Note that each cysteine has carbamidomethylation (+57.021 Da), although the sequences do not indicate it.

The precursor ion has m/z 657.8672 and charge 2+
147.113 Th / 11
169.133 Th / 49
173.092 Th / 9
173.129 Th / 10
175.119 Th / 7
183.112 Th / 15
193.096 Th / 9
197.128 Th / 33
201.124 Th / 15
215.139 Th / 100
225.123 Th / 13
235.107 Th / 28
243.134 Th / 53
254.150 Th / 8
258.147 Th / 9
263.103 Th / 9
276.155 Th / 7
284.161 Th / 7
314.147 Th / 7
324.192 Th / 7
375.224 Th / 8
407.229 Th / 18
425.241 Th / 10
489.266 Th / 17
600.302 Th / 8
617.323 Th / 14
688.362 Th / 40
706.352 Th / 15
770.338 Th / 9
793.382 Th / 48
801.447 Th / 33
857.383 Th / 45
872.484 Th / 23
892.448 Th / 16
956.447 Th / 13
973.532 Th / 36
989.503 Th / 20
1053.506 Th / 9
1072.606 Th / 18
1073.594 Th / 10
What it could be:
  EIVTALAQNVEK | secure, 99%
PTMs: none | Molecular formula: C57H99N15O20 | Precursor mass error: +0.6 ppm | Backbone bonds with an ion: 10 of 11 | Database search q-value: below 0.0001 | From protein: Extra-cytoplasmic solute receptor protein (bug, Q1LBK1) | Residues: 268-279 | Protein's organism: Cupriavidus metallidurans | Measured neutral mass: 1313.720 Da
Peaks accounted for:
- 215.139: a2
- 243.134: b2
- 688.362: y6
- 973.532: y9
- 801.447: y7
- 872.484: y8
- 1072.606: y10
- 489.266: y4
- 201.124: int. VT
- 183.112: int. VT-18
- 617.323: y5
- 225.123: b2-18
- 147.113: y1
- 425.241: b4-18
- 173.129: int. VT-28
- 258.147: y2-18
- 173.092: int. TA
- 600.302: y5-17
- 375.224: y3
- 276.155: y2
- 324.192: b3-18
- 314.147: int. AQN

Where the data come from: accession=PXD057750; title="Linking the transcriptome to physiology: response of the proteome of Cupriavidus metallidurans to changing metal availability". The biological source of the sample is Cupriavidus metallidurans CH34. Recorded for this sample: medium: Tris-buffered mineral salt medium with sodium gluconate. Cleaved with trypsin. Instrument: Orbitrap Exploris 480 (fragmentation by HCD).